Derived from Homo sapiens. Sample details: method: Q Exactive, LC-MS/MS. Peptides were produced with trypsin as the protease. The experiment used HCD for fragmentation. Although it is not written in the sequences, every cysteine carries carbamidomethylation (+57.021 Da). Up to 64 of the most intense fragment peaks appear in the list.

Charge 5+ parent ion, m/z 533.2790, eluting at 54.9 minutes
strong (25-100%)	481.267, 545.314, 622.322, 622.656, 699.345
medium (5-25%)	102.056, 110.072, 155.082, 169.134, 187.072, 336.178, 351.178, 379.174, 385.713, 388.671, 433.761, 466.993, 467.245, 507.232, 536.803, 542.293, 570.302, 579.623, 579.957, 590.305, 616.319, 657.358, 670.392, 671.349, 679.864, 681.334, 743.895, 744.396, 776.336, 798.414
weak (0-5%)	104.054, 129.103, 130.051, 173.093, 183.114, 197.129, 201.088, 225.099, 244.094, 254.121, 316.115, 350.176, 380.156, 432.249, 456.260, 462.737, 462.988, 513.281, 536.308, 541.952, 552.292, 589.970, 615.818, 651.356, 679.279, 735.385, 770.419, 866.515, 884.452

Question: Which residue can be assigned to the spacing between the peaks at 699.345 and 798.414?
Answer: For a gap of 99.069, the match is valine (V), with residue mass 99.068.

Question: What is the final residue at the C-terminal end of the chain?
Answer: The residue is lysine (K).

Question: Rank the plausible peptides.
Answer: ERGLGGEVPGSHQGPDPYRQLREK
Confidence in the match: almost certain

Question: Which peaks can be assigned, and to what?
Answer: 102.056 is a1 | 110.072 is H immonium | 129.103 is y1-H2O | 155.082 is internal PG | 169.134 is internal VP-CO | 187.072 is internal GE | 197.129 is internal VP | 225.099 is internal SH | 244.094 is internal GGE | 350.176 is b7++ | 379.174 is internal PGSH | 456.260 is b4 | 507.232 is internal PGSHQ | 513.281 is b5 | 536.308 is y8-H2O++ | 536.803 is y8-NH3++ | 541.952 is y13+++ | 545.314 is y8++ | 552.292 is b6-H2O | 570.302 is b6 | 589.970 is y15+++ | 590.305 is y15+++ M+1 | 622.322 is y16+++ | 622.656 is y16+++ M+1 | 651.356 is y10++ | 671.349 is y11-NH3++ | 679.864 is y11++ | 681.334 is b14++ | 699.345 is b7 | 735.385 is y12-NH3++ | 743.895 is y12++ | 744.396 is y12++ M+1 | 770.419 is a8 | 798.414 is b8 | 884.452 is y15++

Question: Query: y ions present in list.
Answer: y8, y10, y11, y12, y13, y15 and y16.

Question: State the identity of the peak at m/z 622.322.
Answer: Ion: y16+++. m/z: 622.322. Corresponds to the last 16 residues (PGSHQGPDPYRQLREK), charge 3+.

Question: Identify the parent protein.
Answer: Transmembrane protein 205 (TMEM205, Q6UW68), residues 123 to 146.